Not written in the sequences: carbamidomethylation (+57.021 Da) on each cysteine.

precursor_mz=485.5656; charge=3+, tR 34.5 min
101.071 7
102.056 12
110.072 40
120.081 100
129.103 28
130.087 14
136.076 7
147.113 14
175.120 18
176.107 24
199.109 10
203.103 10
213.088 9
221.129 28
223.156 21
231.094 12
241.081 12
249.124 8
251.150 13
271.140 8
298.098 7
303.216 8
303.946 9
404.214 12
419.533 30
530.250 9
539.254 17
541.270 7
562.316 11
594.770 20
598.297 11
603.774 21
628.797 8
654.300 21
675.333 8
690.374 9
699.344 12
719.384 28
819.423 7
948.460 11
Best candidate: TPHCFLTGHGAEK
Match confidence: 0.99
PTMs: only the fixed ones; Formula: C63H95N19O19S; Mass error: -1.6 ppm; Matched intensity: 47%; Bonds covered: 6 of 12; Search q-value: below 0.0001; Organism: Mus musculus
Fragment annotation: {"y1": 147.113, "y4": 404.214, "y5": 541.270, "y5²⁺": 271.140, "y6": 598.297, "y7": 699.344, "y11²⁺": 628.797, "y11³⁺": 419.533, "b2": 199.109, "y1-H2O": 129.103, "y1-NH3": 130.087, "immonium E": 102.056, "immonium H": 110.072, "immonium F": 120.081}

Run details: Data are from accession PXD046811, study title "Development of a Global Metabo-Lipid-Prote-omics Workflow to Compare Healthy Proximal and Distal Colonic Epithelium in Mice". The sample under study is from Mus musculus. The proteins were cleaved with trypsin. Tandem mass spectra were obtained on Q Exactive HF-X by means of HCD fragmentation.